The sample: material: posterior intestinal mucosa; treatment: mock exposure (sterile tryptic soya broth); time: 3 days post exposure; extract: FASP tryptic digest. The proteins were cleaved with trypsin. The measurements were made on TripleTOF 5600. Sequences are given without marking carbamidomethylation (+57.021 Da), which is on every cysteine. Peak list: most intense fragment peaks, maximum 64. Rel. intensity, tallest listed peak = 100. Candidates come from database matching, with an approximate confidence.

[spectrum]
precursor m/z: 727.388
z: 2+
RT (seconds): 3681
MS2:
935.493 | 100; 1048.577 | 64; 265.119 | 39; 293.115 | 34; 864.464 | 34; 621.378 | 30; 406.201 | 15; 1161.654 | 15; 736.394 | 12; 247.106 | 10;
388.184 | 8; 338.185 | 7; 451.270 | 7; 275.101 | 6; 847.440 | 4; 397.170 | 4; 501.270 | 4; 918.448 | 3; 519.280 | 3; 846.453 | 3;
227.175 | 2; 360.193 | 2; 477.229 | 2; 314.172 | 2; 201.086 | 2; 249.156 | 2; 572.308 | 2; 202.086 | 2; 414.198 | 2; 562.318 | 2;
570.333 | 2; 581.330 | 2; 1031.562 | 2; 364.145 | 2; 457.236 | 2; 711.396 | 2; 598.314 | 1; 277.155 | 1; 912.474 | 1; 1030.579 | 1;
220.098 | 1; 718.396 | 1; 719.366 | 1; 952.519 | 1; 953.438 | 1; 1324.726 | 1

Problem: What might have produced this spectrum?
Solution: EYILAQDGIIYR
Reliability: 99%
Other contenders: nothing close

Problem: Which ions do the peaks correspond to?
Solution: {"int(IL)": 227.175, "a2": 265.119, "b2-H2O": 275.101, "int(YI)": 277.155, "b2": 293.115, "y2": 338.185, "y6-NH3^2": 360.193, "b3-H2O": 388.184, "b3": 406.201, "int(QDGI)": 414.198, "y3": 451.270, "b4-H2O": 501.270, "b4": 519.280, "b5-H2O": 572.308, "y10^2": 581.330, "y5": 621.378, "p-H2O^2": 718.396, "y6-NH3": 719.366, "y6": 736.394, "y7-H2O": 846.453, "y7-NH3": 847.440, "y7": 864.464, "y8": 935.493, "y9-H2O": 1030.579, "y9-NH3": 1031.562, "y9": 1048.577, "y10": 1161.654, "y11": 1324.726}

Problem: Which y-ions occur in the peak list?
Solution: y2, y3, y5, y6, y7, y8, y9, y10 and y11.